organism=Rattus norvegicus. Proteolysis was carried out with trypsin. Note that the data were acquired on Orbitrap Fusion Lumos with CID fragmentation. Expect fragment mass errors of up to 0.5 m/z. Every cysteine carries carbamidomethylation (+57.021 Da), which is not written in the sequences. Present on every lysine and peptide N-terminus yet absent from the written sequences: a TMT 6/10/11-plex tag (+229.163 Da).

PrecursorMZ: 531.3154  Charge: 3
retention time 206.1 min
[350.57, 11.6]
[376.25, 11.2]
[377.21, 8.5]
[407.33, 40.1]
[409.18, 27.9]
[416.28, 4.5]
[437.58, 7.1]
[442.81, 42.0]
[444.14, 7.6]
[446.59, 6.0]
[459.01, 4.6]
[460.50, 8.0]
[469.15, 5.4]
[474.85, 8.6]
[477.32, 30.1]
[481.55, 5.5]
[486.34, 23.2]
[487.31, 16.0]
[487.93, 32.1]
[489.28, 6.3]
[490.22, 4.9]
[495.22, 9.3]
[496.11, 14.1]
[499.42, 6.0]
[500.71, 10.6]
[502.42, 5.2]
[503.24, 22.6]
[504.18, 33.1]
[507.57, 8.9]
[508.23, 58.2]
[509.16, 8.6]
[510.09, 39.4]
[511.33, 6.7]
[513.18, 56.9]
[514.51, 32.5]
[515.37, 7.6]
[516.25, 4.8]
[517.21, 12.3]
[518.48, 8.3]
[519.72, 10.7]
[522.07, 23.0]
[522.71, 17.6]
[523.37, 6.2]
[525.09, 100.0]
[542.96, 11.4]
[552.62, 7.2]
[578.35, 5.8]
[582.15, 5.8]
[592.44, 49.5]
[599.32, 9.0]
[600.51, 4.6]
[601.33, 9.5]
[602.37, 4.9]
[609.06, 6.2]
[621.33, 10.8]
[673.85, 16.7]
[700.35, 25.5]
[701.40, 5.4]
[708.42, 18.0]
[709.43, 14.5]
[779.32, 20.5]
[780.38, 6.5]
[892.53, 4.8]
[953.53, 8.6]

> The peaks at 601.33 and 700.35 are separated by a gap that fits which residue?
The step is 99.02; valine (V) has residue mass 99.07 and matches it.

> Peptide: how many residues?
The peptide is 13 residues long.

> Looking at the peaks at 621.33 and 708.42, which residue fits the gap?
The step is 87.09; serine (S) has residue mass 87.03 and matches it.

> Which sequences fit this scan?
AVSNVIASLVYAR
ID confidence: confident
Competing matches: nothing close

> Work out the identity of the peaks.
b6^2+: 407.33
y3: 409.18
b7^2+: 442.81
b8-18^2+: 477.32
b8^2+: 486.34
y4: 508.23
y4 M+1: 509.16
b9^2+: 542.96
b10^2+: 592.44
b4: 601.33
b4 M+1: 602.37
y5: 621.33
b11^2+: 673.85
b5: 700.35
b5 M+1: 701.40
y6: 708.42
y7: 779.32
y7 M+1: 780.38
y8: 892.53
b8-18: 953.53

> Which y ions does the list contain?
y3, y4, y5, y6, y7 and y8.

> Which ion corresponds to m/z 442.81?
mz=442.81; ion=b7^2+; description=the first 7 residues (AVSNVIA), charge 2+

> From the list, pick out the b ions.
b4, b5, b6, b7, b8, b9, b10 and b11.

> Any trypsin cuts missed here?
None present.